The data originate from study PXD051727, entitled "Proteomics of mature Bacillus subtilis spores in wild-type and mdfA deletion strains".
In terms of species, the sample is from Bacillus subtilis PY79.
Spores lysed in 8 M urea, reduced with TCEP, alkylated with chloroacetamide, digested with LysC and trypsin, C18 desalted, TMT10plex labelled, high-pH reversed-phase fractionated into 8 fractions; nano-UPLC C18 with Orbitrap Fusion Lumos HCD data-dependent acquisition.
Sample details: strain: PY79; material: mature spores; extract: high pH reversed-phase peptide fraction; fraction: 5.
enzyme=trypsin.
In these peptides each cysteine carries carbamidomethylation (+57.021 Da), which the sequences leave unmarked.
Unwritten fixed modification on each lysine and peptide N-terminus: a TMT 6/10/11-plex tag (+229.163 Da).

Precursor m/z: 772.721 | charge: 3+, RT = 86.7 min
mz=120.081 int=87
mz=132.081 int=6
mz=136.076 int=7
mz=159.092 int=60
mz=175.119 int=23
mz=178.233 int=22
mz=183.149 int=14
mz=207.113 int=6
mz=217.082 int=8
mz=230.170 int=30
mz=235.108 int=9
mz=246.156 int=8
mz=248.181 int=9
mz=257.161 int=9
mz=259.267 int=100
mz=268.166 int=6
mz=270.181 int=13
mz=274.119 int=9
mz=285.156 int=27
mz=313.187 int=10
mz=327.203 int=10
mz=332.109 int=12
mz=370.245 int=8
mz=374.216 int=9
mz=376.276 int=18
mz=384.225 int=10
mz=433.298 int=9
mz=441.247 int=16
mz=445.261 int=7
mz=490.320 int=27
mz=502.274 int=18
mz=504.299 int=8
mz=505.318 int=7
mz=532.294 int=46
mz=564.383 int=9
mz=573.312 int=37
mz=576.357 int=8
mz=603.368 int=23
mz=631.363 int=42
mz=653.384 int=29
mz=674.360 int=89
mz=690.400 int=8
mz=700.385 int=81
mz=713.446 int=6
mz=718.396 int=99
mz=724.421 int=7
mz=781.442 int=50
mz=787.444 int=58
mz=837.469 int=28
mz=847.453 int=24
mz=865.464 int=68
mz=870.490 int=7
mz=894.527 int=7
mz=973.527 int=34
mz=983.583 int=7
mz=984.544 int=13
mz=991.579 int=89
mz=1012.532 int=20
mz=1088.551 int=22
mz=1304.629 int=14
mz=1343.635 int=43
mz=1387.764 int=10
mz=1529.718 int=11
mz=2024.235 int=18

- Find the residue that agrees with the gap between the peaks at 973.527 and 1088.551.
  A residue mass of 115.027, that of aspartate (D), matches the observed gap of 115.024.

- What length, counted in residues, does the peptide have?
  It contains 19 residues.

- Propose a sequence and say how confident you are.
  GTGSVSFFSEDWLTAQQAR [near certain]

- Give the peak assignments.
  {"175.119": "y1", "246.156": "y2", "374.216": "y3", "502.274": "y4", "573.312": "y5", "674.360": "y6", "787.444": "y7", "973.527": "y8", "1088.551": "y9", "1304.629": "y11", "445.261": "b3", "532.294": "b4", "631.363": "b5", "718.396": "b6", "865.464": "b7", "1012.532": "b8", "1343.635": "b11", "1529.718": "b12", "700.385": "b6-H2O", "847.453": "b7-H2O", "504.299": "a4", "603.368": "a5", "690.400": "a6", "837.469": "a7", "984.544": "a8", "207.113": "int(SF-CO)", "217.082": "int(SE)", "235.108": "int(SF)", "332.109": "int(SED)", "120.081": "imm F", "159.092": "imm W", "230.170": "tag ion"}

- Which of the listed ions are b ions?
  b3, b4, b5, b6, b7, b8, b11 and b12.

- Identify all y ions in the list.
  y1, y2, y3, y4, y5, y6, y7, y8, y9 and y11.

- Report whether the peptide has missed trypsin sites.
  None were missed.